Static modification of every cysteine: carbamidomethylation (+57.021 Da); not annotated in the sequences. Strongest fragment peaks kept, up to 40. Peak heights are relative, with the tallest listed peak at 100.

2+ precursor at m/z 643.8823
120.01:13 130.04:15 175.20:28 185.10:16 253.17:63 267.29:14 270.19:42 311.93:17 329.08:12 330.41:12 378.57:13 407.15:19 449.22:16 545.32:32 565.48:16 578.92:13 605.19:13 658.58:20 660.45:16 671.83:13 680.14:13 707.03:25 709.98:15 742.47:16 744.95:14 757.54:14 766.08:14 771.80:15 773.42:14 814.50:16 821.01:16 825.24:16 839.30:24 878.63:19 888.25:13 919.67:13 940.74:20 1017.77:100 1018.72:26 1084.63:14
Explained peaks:
175.20 → y1 +R
660.45 → y6
773.42 → y7 +L
1017.77 → y9 +PF
270.19 → b2 +LR
940.74 → b8
253.17 → b2-17
120.01 → F immonium
1018.72 → y9 iso1
Assignment: LRPFLAIETAR
Match confidence: firm, 99%
PTMs: none; Molecular formula: C59H99N17O15; Theoretical neutral mass: 1285.7507 Da; Explained intensity: 39%; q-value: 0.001; Neutral mass: 1285.750 Da; Residues the ladder does not order: L1-R2, P3-F4, A6-E8, T9-A10

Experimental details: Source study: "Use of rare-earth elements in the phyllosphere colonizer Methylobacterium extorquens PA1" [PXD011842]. The sample was sourced from Methylorubrum extorquens PA1. The sample: strain: PA1; material: bacterial cells. Proteolytic enzyme: trypsin. MS2 spectra: HCD, acquired on Orbitrap Fusion. Fragment masses are of low resolution, good to about 0.5 m/z.